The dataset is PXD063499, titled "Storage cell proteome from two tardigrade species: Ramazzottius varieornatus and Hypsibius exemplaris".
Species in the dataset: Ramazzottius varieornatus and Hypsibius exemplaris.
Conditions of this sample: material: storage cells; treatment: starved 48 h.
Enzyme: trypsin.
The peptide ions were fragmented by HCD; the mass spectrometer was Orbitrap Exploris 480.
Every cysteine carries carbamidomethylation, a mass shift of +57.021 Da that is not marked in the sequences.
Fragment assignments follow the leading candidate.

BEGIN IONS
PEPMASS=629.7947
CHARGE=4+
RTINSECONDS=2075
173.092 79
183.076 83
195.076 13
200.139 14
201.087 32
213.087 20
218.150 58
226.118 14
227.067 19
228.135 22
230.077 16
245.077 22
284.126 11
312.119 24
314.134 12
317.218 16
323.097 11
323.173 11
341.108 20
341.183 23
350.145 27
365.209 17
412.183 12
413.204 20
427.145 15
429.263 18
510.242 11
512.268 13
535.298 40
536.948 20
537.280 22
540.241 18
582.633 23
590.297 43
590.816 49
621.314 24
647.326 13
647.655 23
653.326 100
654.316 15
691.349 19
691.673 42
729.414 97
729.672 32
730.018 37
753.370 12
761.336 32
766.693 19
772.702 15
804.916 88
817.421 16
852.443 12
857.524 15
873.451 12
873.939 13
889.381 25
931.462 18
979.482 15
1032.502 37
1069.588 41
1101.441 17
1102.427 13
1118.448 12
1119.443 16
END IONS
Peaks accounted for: {"y2 +AK": 218.150, "y3 +V": 317.218, "y7": 729.414, "y7^2": 365.209, "y8 +K": 857.524, "y8^2": 429.263, "y10 +PD": 1069.588, "y10^2": 535.298, "y15^2": 804.916, "y15^3": 536.948, "y16^2 +H": 873.451, "y16^3": 582.633, "y18^2 +PD": 979.482, "y18^3": 653.326, "y19^3 +N": 691.349, "y20^3 +D": 729.672, "y21^3 +E": 772.702, "b2 +EA": 201.087, "y2-H2O": 200.139, "y11-NH3^2": 590.816, "b2-H2O": 183.076, "b3-H2O": 312.119, "b4-H2O": 427.145, "a2": 173.092, "int PD": 213.087, "int PQ": 226.118, "int ED-H2O": 227.067, "int DN": 230.077, "int ED": 245.077, "int PSE": 314.134, "int PDK": 341.183, "int PDH": 350.145, "int PQAD": 412.183, "int PSEV": 413.204, "int PSEVV": 512.268, "int PQADQ": 540.241, "y15^3 iso1": 537.280}
Top hit: EAEDNPDHPQADQPDKPSEVVAK (99%)
Theoretical neutral mass: 2515.1463 Da
Source protein: Uncharacterized protein (RvY_00942-1, A0A1D1UEJ7)
Location: 106-128
Organism: Ramazzottius varieornatus
Precursor neutral mass: 2515.150 Da
Order not shown by the fragments: E1-A2, P6-D7, P9-Q13, P14-D15, P17-V20, A22-K23